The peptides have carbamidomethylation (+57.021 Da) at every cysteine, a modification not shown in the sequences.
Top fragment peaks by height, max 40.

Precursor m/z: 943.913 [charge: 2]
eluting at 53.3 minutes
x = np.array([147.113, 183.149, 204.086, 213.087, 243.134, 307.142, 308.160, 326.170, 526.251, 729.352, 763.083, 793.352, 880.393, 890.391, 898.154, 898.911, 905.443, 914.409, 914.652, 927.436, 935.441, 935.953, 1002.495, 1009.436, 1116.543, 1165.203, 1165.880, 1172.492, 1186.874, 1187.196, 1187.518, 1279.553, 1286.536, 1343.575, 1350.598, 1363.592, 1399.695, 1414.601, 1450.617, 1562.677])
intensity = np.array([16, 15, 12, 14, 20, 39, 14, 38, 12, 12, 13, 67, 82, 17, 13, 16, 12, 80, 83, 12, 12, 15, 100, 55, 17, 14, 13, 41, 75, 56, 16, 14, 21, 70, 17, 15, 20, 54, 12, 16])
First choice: ETLEAGNYESPM[Oxidation]ELCK
Certainty: 99%
Other candidates: none in contention
Molecular formula: C78H123N19O31S2
Monoisotopic mass: 1885.8074 Da
Matched intensity: 46%
Observed mass: 1885.811 Da
Residues whose order the peaks leave open: E1-E4, P11-L14
Annotation: y1 at 147.113 | b2-H2O at 213.087 | int LE at 243.134 | y2 at 307.142 | b3-H2O at 326.170 | b5-H2O at 526.251 | y6 at 793.352 | y7 at 880.393 | y8 at 1009.436 | y9 at 1172.492 | y11-CH4SO at 1279.553 | y10 at 1286.536 | y11 at 1343.575 | y12-CH4SO at 1350.598 | y12 at 1414.601 | b14-H2O at 1562.677

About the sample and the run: This one is from Homo sapiens. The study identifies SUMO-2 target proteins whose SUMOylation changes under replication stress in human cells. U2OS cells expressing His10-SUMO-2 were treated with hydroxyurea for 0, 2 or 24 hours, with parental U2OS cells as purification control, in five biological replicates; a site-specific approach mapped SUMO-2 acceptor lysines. Sample conditions: strain: U2OS; treatment: hydroxyurea; time: 2 h; extract: His10-SUMO-2 conjugate purification (denaturing). Digestion: trypsin. Note that fragmentation was by HCD.